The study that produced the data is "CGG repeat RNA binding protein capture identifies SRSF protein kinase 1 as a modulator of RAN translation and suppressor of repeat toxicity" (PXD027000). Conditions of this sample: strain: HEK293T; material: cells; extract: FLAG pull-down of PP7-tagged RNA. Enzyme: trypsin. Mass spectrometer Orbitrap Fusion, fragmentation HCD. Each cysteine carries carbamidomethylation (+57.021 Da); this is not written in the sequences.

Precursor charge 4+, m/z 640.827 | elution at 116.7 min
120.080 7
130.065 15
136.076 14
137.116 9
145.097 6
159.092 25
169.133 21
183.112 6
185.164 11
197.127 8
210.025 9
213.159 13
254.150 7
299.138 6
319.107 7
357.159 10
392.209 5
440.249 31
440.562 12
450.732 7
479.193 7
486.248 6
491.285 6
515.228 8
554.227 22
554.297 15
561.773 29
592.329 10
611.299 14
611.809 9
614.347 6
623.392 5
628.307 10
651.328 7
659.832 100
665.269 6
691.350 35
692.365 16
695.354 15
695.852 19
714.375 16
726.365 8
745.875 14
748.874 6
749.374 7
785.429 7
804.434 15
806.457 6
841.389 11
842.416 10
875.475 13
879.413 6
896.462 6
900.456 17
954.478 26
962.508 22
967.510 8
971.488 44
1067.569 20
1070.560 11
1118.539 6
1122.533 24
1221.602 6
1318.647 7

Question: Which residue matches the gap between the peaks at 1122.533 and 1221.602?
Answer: The separation is 99.069, consistent with valine (V) at residue mass 99.068.

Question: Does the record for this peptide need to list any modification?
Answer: Yes. What should be reported: a heavy SILAC label on K1 and a heavy SILAC label on R22.

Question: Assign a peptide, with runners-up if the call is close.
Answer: K(+8.01)VWYEWAVTAPVCSAIHNPTGR(+10.01) [confident]

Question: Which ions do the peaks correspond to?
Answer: 136.076 [imm(Y)], 159.092 [imm(W)], 169.133 [internal PV-CO], 197.127 [internal PV], 319.107 [internal CSA], 357.159 [internal PVC], 440.249 [y4], 450.732 [b6 2+], 479.193 [internal WYE], 486.248 [b7 2+], 515.228 [internal PVCSA], 554.297 [y5], 561.773 [y10 2+], 611.299 [y11 2+], 651.328 [y12-NH3 2+], 659.832 [y12 2+], 665.269 [internal WYEW], 691.350 [y6], 695.354 [y13 2+], 695.852 [y13 2+ iso1], 714.375 [b5], 745.875 [y14 2+], 804.434 [y7], 875.475 [y8], 900.456 [b6], 954.478 [b7-NH3], 962.508 [y9], 971.488 [b7], 1070.560 [b8], 1122.533 [y10], 1221.602 [y11], 1318.647 [y12]

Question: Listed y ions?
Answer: y4, y5, y6, y7, y8, y9, y10, y11, y12, y13 and y14.